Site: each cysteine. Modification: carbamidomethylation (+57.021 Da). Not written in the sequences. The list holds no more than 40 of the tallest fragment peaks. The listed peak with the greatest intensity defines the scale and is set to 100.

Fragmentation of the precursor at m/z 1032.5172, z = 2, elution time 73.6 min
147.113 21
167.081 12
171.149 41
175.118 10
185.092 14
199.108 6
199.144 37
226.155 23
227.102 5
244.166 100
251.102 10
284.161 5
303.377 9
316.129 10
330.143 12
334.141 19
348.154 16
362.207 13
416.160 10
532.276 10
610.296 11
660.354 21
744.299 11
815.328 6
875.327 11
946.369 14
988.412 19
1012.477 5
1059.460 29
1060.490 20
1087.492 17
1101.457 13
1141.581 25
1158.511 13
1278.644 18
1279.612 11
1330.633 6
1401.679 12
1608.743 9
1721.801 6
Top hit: VVYSTLAGEQYHEMLVPK (prob. 90%)
Modifications: none
Chemical formula: C94H146N22O28S
Bonds covered: 8 of 17
Precursor neutral mass: 2063.020 Da
Fragment annotation:
- 147.113: y1
- 171.149: a2
- 199.144: b2
- 226.155: y2-H2O
- 244.166: y2
- 362.207: b3
- 532.276: b5-H2O
- 1330.633: y11
- 1401.679: y12
- 1608.743: b14
- 1721.801: b15

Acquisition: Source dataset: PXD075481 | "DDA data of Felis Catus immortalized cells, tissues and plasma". Species sampled: Felis catus. Experimental condition: material: brain tissue; health: healthy. The digestion used trypsin. Acquisition: HCD on Q Exactive HF.